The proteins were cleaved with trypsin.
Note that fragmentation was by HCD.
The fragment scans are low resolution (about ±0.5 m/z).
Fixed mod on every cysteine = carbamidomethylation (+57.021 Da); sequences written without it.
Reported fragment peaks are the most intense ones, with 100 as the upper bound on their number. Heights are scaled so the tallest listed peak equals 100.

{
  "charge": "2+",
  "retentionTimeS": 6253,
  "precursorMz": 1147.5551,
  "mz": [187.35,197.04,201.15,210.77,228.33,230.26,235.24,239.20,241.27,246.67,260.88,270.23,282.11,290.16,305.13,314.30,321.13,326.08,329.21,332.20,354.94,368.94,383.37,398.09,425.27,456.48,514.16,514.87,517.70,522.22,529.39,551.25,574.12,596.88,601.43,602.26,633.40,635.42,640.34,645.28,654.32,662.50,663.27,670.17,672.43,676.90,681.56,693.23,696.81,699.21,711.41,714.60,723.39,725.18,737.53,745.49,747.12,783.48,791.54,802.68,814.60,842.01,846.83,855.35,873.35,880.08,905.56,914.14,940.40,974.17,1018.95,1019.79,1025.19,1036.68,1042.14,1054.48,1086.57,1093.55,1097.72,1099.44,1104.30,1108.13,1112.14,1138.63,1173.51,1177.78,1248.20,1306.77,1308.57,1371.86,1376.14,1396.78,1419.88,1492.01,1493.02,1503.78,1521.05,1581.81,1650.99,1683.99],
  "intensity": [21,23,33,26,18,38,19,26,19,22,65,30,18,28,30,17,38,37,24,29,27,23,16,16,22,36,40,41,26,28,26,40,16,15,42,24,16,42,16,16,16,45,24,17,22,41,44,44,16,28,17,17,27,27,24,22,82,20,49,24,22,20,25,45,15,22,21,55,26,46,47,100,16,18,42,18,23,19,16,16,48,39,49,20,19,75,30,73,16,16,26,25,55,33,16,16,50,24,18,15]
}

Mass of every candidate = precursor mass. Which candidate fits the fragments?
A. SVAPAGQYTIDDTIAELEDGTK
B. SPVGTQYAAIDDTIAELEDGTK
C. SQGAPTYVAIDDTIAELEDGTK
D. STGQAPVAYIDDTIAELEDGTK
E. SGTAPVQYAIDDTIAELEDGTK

The peptide is SVAPAGQYTIDDTIAELEDGTK (A). Ion types: b and y; matched: 14 for A, 8 for B, 8 for C, 8 for D and 9 for E.

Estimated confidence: 99%
Peak identities: 187.35 [b2], 230.26 [a3], 662.50 [y6], 791.54 [y7], 1086.57 [b11-NH3], 1104.30 [y21 2+], 1138.63 [parent-H2O 2+], 1306.77 [y12], 1419.88 [y13], 1503.78 [b15], 1521.05 [y14], 1683.99 [y15]